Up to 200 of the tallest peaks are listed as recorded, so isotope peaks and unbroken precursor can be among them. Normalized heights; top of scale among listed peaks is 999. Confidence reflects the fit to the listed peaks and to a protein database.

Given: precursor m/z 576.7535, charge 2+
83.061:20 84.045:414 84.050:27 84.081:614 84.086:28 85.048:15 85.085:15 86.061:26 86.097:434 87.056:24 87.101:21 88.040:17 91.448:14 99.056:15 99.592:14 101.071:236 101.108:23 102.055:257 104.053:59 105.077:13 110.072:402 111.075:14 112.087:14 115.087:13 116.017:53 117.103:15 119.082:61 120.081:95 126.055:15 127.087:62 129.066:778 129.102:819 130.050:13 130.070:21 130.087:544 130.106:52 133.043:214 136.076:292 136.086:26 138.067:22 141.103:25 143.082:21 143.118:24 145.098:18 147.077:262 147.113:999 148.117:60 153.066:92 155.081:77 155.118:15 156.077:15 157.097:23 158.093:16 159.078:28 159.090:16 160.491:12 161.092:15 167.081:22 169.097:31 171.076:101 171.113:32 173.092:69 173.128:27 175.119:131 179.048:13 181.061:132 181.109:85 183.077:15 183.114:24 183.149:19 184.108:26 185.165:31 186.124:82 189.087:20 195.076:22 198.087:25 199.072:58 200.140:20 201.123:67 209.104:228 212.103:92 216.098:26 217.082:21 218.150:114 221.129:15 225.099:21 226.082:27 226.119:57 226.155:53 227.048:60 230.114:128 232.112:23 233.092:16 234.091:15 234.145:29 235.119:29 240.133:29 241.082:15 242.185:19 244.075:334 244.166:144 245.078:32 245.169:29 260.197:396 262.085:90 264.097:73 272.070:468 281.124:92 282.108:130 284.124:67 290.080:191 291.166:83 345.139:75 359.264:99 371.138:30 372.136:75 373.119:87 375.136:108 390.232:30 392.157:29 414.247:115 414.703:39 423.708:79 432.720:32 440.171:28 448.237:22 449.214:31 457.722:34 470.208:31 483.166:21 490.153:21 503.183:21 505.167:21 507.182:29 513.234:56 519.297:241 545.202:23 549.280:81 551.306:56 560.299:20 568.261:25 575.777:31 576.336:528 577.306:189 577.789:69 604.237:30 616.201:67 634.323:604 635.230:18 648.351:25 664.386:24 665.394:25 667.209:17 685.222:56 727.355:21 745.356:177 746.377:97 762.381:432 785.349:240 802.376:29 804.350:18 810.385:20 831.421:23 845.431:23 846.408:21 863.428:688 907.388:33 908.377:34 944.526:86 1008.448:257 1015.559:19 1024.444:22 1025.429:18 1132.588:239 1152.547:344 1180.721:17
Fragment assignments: 147.113 = y1 +K, 260.197 = y2 +I, 359.264 = y3 +V, 519.297 = y4 +C(+57.02), 634.323 = y5 +D, 762.381 = y6 +Q, 863.428 = y7 +T, 290.080 = b2 +EC(+57.02), 129.102 = y1-H2O, 130.087 = y1-NH3, 242.185 = y2-H2O, 745.356 = y6-NH3, 846.408 = y7-NH3, 423.708 = y7-NH3 2+, 272.070 = b2-H2O, 373.119 = b3-H2O, 616.201 = b5-H2O, 102.055 = a1, 262.085 = a2, 345.139 = internal TQD, 375.136 = internal DC(+57.02)V, 505.167 = internal C(+57.02)TQD, 84.045 = immonium E-H2O, 84.081 = immonium K-NH3, 86.097 = immonium L/I, 88.040 = immonium D, 101.071 = immonium Q, 101.108 = immonium K, 133.043 = immonium C(cam), 85.085 = immonium K-NH3 isotope, 87.101 = immonium L/I isotope, 148.117 = y1 isotope
ID: EC(+57.02)TQDC(+57.02)VIK - 99%
Formula: C45H77N13O18S2; Calculated monoisotopic mass: 1151.4951 Da; Mass error: -2.3 ppm; Explained intensity: 48%; Bonds covered: 7 of 8; Neutral mass: 1151.492 Da

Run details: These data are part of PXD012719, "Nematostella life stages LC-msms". The sample comes from Nematostella vectensis. Digestion: trypsin. The peptides were measured on Q Exactive. Fragment m/z values are singly charged equivalents where a charge could be assigned, and as recorded otherwise.